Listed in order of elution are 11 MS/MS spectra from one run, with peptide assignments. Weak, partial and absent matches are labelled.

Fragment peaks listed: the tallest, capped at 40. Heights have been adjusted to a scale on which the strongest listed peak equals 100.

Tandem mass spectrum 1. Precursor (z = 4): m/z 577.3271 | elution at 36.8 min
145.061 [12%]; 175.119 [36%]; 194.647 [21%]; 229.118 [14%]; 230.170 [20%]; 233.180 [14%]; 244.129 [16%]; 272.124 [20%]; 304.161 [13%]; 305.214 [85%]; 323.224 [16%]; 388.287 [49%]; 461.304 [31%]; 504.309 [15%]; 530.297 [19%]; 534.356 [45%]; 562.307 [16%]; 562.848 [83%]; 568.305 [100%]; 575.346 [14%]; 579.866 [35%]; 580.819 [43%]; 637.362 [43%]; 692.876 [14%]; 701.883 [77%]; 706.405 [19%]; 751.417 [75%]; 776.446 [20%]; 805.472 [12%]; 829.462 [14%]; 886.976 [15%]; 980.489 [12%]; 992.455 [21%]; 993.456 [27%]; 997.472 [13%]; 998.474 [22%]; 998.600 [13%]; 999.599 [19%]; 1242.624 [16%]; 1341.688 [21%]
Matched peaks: tag ion = 305.21; y9++ = 701.88; y10++ = 751.42; b2 = 534.36; y8++ = 637.36; y7++ = 580.82; y1 = 175.12; int. DGV = 272.12; b4 = 706.41; y6++ = 530.30; y13++ = 886.98; y12++ = 829.46; y9-H2O++ = 692.88; y2 = 304.16; b5 = 805.47
Proposed sequence: TK(tmtpro)DGVVEITGK(tmtpro)HEER (almost certain)
Formula: C87[13C]14H170N24[15N]4O32; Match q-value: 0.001; Source protein: Heat shock protein beta-1 (HSPB1, P04792)

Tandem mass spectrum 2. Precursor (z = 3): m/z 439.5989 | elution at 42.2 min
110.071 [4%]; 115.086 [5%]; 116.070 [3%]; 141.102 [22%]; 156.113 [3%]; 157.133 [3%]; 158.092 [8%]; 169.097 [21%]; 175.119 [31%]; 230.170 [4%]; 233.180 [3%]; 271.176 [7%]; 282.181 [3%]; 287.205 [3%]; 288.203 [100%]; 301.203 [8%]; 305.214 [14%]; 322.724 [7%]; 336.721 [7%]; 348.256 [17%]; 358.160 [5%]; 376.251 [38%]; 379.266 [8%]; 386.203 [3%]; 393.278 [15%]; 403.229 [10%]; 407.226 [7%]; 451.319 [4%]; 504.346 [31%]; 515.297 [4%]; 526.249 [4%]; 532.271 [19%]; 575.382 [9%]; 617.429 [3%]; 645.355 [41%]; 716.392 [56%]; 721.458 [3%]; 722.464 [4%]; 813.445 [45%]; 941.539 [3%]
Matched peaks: y2 = 288.20; y6 = 716.39; y7 = 813.45; y5 = 645.36; b2 = 504.35; y1 = 175.12; int. PA-CO = 141.10; int. PA = 169.10; y4 = 532.27; tag ion = 305.21; y3 = 403.23; y1-NH3 = 158.09; b3++ = 301.20; b4++ = 336.72; y7++ = 407.23; y2-NH3 = 271.18; int. LED = 358.16; int. PALED = 526.25; b7++ = 515.30; int. PAL = 282.18; y3-NH3 = 386.20
Proposed sequence: AK(tmtpro)PALEDLR (almost certain)
Formula: C52[13C]7H102N14[15N]2O17; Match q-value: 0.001; Source protein: Apolipoprotein A-I (APOA1, P02647)

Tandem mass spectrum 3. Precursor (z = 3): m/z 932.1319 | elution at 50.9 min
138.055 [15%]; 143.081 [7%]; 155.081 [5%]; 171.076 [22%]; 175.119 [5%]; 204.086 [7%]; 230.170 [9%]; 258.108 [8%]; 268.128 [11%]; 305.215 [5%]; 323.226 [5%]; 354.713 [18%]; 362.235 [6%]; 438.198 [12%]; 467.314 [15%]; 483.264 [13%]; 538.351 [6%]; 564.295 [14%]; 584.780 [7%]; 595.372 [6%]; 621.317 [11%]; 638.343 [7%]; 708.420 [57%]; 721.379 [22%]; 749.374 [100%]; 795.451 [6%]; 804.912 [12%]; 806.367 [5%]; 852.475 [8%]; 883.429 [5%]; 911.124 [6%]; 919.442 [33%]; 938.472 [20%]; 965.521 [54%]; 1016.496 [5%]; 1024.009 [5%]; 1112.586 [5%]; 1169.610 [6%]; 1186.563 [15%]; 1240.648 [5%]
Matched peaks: no assignments
Proposed sequence: not identified

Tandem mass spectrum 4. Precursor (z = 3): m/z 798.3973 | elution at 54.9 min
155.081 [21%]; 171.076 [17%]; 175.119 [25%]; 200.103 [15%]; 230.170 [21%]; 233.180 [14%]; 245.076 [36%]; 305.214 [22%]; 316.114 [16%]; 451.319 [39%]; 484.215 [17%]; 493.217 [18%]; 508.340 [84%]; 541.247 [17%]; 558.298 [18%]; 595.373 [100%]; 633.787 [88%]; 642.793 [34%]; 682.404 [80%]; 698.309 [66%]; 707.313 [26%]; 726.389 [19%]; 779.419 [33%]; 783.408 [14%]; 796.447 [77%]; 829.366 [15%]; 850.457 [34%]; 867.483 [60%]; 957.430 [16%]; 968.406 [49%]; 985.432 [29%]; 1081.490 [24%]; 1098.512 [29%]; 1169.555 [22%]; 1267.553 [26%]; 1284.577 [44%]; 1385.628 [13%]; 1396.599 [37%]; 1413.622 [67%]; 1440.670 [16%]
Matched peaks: y3 = 595.37; b11-H2O++ = 633.79; y2 = 508.34; y4 = 682.40; y5 = 796.45; b12 = 1413.62; b12-H2O++ = 698.31; y6 = 867.48; b8-NH3 = 968.41; b11 = 1284.58; y1 = 451.32; b12-NH3 = 1396.60; int. DE = 245.08; y6-NH3 = 850.46; b11++ = 642.79; y5-NH3 = 779.42; b8 = 985.43; b9 = 1098.51; b11-NH3 = 1267.55; b12++ = 707.31; b9-NH3 = 1081.49; tag ion = 305.21; b10 = 1169.56; b8++ = 493.22; b9-NH3++ = 541.25; b8-H2O++ = 484.22; int. ADE = 316.11; b2 = 200.10; a12 = 1385.63
Proposed sequence: QAQQERDELADEIANSSGK(tmtpro) (almost certain)
Formula: C91[13C]7H162N28[15N]2O39; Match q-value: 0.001; Source protein: Myosin-9 (MYH9, P35579)

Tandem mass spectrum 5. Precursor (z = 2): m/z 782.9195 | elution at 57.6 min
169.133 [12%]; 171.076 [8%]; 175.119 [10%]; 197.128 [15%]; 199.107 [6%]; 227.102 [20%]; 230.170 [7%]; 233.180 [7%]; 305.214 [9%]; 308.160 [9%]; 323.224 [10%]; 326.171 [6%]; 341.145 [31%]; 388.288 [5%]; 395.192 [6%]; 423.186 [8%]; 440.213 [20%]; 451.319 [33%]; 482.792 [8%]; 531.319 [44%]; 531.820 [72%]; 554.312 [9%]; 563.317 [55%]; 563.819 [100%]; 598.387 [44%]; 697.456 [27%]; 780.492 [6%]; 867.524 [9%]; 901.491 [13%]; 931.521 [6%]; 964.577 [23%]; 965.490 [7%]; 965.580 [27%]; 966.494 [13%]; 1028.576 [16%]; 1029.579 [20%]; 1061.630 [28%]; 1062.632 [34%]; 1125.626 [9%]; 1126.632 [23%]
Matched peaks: y7++ = 563.32; y2 = 598.39; y7-CH4SO++ = 531.32; y7-CH4SO 13C = 1062.63; y1 = 451.32; int. PEN = 341.15; y7-CH4SO = 1061.63; y6-CH4SO 13C = 965.58; y3 = 697.46; y6-CH4SO = 964.58; b4 = 440.21; y6 13C = 1029.58; y6 = 1028.58; b2 = 197.13; a2 = 169.13; b3-H2O = 308.16; y5-CH4SO = 867.52; tag ion = 305.21; y7 = 1125.63; y7-H2O++ = 554.31; b4-NH3 = 423.19; y5 = 931.52; y4-CH4SO = 780.49; b3 = 326.17
Proposed sequence: VPENPPSM(ox)VFK(tmtpro) (almost certain)
Formula: C65[13C]7H114N14[15N]2O20S; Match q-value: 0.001; Source protein: Transgelin (TAGLN, Q01995)

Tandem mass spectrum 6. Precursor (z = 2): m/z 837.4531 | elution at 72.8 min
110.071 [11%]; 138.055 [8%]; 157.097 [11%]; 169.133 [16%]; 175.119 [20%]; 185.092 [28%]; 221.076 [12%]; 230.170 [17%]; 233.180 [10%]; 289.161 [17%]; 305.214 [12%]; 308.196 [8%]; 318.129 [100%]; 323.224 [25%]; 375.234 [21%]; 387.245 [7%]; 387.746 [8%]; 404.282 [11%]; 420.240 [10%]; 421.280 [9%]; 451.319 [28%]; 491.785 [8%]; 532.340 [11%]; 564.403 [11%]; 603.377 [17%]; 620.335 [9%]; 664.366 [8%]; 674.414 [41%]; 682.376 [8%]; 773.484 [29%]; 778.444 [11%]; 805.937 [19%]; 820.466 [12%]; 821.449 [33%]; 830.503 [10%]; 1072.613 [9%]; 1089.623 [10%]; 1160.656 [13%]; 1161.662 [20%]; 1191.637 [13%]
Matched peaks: y3 = 318.13; b4 = 674.41; b5 = 773.48; b3 = 603.38; b10 = 1160.66; tag ion = 305.21; y2 = 221.08; b1 = 404.28; b2 = 532.34; b9 = 1089.62; b6 = 830.50
Proposed sequence: (tmtpro)-VQAAVGTSAAPVPSD (almost certain)
Formula: C66[13C]7H121N17[15N]2O25; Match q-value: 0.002; Source protein: Apolipoprotein E (APOE, P02649)

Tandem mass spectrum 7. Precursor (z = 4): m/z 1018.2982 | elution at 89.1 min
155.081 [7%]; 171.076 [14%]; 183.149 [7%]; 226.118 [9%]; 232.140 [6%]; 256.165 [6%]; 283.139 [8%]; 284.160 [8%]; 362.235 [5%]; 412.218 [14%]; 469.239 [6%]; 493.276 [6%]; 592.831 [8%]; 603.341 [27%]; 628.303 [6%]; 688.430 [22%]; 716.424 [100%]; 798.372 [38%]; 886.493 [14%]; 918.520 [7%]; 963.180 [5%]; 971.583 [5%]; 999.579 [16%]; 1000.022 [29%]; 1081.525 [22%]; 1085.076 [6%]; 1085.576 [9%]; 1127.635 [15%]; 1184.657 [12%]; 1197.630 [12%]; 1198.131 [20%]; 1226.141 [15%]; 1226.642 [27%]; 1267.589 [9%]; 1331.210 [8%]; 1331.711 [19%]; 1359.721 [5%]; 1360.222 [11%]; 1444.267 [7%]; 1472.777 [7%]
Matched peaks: b5 = 716.42; y8 = 798.37; y22++ 13C = 1226.64; b4 = 603.34; a5 = 688.43; y11 = 1081.53; y21++ 13C = 1198.13; y24++ 13C = 1331.71; b8 = 999.58; b9 = 1127.64; y22++ = 1226.14; int. P(ox)GLQ = 412.22; b7 = 886.49; int. P(ox)G = 171.08; b10 = 1184.66; y21++ = 1197.63; y25++ 13C = 1360.22; y13 = 1267.59; int. GPA = 226.12; y24++ = 1331.21; int. QGP = 283.14; int. GIP(ox) = 284.16; int. GP = 155.08; int. P(ox)GLQG = 469.24; y6 = 628.30; y2 = 232.14; int. PAGPIG = 493.28; b1 = 362.24; y25++ = 1359.72; a8 = 971.58
Proposed sequence: (tmtpro)-GPSGIP(ox)GLQGPAGPIGP(ox)QGLP(ox)GLK(tmtpro)GEP(ox)GLP(ox)GPP(ox)GEGR (less likely)

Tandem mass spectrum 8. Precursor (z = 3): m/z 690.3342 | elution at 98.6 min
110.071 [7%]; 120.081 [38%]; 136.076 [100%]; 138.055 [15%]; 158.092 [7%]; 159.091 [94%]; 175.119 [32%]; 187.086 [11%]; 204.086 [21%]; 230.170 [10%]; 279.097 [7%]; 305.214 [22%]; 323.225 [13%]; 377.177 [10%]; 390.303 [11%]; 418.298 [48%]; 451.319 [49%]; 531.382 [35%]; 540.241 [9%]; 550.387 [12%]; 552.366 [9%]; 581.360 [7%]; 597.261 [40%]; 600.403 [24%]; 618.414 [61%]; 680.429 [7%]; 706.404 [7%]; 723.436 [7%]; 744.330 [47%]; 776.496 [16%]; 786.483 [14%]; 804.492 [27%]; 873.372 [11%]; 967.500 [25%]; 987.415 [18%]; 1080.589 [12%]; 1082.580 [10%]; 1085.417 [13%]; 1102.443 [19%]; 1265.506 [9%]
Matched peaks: Imm-Y = 136.08; Imm-W = 159.09; b3 = 618.41; b1 = 418.30; y6 = 744.33; y5 = 597.26; Imm-F = 120.08; b2 = 531.38; y1 = 175.12; b4 = 804.49; b3-H2O = 600.40; tag ion = 305.21; y9 = 1102.44; y8 = 987.42; a4 = 776.50; b4-H2O = 786.48; y9-NH3 = 1085.42; a1 = 390.30; y7 = 873.37; b6 = 1082.58; y3 = 377.18; y10 = 1265.51; y4 = 540.24; int. YD = 279.10; y1-NH3 = 158.09
Proposed sequence: (tmtpro)-LISWYDNEFGYSN(deam)R (highly likely)
Formula: C89[13C]7H134N20[15N]2O29; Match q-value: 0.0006; Source protein: Glyceraldehyde-3-phosphate dehydrogenase (GAPDH, P04406)

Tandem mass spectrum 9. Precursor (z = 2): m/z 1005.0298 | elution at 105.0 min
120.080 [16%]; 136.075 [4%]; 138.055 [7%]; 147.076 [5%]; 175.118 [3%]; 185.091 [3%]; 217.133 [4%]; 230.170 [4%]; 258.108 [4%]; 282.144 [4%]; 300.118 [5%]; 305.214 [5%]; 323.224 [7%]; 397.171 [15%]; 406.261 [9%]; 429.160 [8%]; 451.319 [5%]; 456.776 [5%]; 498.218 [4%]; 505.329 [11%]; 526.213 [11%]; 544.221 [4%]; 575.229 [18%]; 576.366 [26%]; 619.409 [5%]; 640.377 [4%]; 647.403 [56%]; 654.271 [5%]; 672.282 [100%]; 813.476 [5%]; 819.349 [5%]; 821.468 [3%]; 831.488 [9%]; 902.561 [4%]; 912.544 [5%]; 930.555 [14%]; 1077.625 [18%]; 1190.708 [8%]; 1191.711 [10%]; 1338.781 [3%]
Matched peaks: y6 = 672.28; b4 = 647.40; b3 = 576.37; y5 = 575.23; b8 = 1077.63; Imm-F = 120.08; int. PPSD = 397.17; b7 = 930.56; b2 = 505.33; int. PPSDE = 526.21; b9 13C = 1191.71; b6 = 831.49; b1 = 406.26; b9 = 1190.71; int. PSDE = 429.16; int. PSD = 300.12; y6-H2O = 654.27; b6-H2O = 813.48; tag ion = 305.21; y1 = 147.08; b7-H2O = 912.54; a4 = 619.41; y7 = 819.35; int. PPS = 282.14; a7 = 902.56; y2-H2O = 258.11; int. PS = 185.09
Proposed sequence: (tmtpro)-TVAAPSVFIFPPSDEQ (almost certain)
Formula: C87[13C]7H142N18[15N]2O28; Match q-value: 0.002

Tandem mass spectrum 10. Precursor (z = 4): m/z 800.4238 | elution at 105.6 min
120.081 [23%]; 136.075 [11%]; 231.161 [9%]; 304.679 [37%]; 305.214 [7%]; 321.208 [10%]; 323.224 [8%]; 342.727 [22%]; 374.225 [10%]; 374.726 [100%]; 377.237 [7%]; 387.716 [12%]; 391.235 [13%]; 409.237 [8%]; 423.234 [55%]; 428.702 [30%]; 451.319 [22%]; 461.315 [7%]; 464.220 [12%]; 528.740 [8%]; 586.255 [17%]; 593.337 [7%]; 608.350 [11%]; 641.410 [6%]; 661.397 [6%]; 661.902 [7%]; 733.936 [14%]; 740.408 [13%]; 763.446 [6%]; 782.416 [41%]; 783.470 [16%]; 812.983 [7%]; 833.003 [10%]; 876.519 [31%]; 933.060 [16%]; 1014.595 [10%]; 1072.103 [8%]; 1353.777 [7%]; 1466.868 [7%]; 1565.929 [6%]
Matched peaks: Imm-F = 120.08; y6 = 740.41; y5 = 593.34; b9++ = 812.98; tag ion = 305.21; b3 = 661.40; b8++ = 763.45
Proposed sequence: (tmtpro)-DIQDLK(tmtpro)FGVEQDVDM(ox)VFASFIR via the M+2 peak (about even); (tmtpro)-DIQDLK(tmtpro)FGVEQ(deam)DVDM(ox)VFASFIR via the M+1 peak (less likely)

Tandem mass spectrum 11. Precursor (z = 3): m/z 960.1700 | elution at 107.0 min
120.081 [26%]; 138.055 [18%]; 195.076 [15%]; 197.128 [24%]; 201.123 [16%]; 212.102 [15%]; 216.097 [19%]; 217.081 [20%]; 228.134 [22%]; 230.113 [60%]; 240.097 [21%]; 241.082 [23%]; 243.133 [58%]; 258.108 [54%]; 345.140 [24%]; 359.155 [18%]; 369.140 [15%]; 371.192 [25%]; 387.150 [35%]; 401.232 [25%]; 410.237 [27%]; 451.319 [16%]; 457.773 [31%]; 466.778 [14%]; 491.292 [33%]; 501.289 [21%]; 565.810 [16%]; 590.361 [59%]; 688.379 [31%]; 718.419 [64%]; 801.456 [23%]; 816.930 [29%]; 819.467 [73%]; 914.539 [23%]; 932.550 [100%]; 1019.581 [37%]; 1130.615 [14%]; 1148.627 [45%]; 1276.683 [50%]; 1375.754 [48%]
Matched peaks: b5 = 932.55; b4 = 819.47; b3 = 718.42; int. QT = 230.11; b2 = 590.36; y2-H2O = 243.13; int. EQ = 258.11; b8 = 1276.68; b9 = 1375.75; b7 = 1148.63; b6 = 1019.58; int. QEE = 387.15; b1 = 491.29; y3-H2O = 371.19; int. SEQ = 345.14; b4-H2O = 801.46; b5-H2O = 914.54; int. VQ = 228.13; int. EQ-H2O = 240.10; int. SE = 217.08; int. SQ = 216.10; int. TQE = 359.16; int. LS = 201.12; int. QEE-H2O = 369.14; int. QT-H2O = 212.10; b7-H2O = 1130.62
Proposed sequence: (tmtpro)-WVQTLSEQVQEELLSSQVTQEL (highly likely)
Formula: C120[13C]7H205N29[15N]2O44; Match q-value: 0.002; Source protein: Apolipoprotein E (APOE, P02649)

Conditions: Derived from Homo sapiens. The digesting enzyme was trypsin. Note that the data were acquired on Orbitrap Exploris 480 with HCD fragmentation.